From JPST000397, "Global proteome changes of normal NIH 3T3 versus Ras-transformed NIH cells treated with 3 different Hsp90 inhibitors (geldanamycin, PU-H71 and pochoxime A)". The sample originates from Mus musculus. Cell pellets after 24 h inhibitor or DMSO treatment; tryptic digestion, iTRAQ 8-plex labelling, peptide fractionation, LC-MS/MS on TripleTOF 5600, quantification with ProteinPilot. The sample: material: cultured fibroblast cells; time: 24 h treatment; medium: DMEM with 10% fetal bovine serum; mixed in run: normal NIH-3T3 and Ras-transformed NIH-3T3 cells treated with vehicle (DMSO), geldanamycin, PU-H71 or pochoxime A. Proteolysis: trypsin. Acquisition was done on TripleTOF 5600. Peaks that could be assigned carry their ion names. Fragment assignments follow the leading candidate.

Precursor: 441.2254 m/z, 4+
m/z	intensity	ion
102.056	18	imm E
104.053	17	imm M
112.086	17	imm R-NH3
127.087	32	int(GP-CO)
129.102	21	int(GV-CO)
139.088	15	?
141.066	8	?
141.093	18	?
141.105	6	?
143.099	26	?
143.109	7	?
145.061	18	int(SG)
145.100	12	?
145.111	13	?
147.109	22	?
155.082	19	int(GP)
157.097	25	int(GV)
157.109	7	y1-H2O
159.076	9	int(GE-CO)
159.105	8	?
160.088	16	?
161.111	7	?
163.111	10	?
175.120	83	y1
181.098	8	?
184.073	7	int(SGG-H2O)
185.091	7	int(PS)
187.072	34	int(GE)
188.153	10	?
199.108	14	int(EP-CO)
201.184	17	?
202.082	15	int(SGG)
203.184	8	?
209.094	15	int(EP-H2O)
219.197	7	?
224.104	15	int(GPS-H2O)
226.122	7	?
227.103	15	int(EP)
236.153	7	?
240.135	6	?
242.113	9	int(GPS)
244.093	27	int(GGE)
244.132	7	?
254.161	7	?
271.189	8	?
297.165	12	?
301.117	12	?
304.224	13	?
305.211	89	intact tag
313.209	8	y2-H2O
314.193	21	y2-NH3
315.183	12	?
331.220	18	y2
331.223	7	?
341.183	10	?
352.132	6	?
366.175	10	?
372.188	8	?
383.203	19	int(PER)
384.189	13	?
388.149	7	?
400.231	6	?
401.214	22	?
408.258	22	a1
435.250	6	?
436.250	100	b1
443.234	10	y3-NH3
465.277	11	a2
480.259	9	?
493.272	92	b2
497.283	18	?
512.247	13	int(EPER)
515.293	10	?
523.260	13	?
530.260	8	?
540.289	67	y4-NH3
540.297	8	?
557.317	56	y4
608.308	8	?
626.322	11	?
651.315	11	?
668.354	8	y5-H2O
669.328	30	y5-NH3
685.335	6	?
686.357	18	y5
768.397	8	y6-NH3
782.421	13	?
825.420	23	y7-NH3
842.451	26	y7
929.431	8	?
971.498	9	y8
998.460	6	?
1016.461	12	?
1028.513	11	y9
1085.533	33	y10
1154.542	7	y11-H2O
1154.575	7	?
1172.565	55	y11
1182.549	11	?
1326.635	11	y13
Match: (itraq8)-MGPSGGEGVEPERR (near certain)
Modifications: an iTRAQ 8-plex tag on the N-terminus; Formula: C65[13C]7H120N23[15N]O25S; Monoisotopic mass: 1760.8782 Da; Bonds covered: 11 of 13; Species: Mus musculus; Neutral mass: 1760.872 Da